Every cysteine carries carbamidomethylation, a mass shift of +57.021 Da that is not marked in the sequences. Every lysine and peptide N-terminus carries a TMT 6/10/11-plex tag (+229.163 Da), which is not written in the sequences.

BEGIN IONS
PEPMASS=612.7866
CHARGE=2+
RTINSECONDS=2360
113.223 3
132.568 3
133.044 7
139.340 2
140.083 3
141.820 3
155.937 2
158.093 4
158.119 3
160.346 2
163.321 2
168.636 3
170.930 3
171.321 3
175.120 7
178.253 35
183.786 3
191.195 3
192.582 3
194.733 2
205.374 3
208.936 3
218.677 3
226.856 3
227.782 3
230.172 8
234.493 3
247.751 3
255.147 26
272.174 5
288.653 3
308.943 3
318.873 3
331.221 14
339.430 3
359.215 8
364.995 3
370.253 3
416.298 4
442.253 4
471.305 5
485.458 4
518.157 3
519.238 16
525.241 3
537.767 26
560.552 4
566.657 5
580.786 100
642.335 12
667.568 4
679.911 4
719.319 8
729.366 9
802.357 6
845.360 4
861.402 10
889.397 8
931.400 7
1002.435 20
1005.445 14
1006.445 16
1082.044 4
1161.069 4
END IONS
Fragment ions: y1 +R 175.120, y2 +P 272.174, y4 +SC 519.238, y6 +AE 719.319, b1 +E 359.215, y1-NH3 158.093, y2-NH3 255.147, y7-CH4SO 802.357, b2-CH4SO 442.253, b4-CH4SO 642.335, b5-CH4SO 729.366, b6-CH4SO 889.397, a1 331.221, p-CH4SO²⁺ 580.786, immonium C(cam) 133.044, tag ion 230.172
Candidate sequences:
1) EM[+15.9949]AESCPR, near certain
Modified residues: oxidation on M2; Mass error: +8.9 ppm; Intensity explained: 48%; Source protein: DNA helicase RecQ (Dhaf_2928, B8FYM8); Position in protein: 551-558; Protein's organism: Desulfitobacterium hafniense; Neutral mass: 1223.559 Da

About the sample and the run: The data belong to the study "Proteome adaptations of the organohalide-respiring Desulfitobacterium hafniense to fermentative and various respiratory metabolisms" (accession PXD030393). Source organism: Desulfitobacterium hafniense DCB-2. The peptides result from digestion with trypsin. The fragmentation method was HCD, and the measurements were made on Orbitrap Fusion Lumos.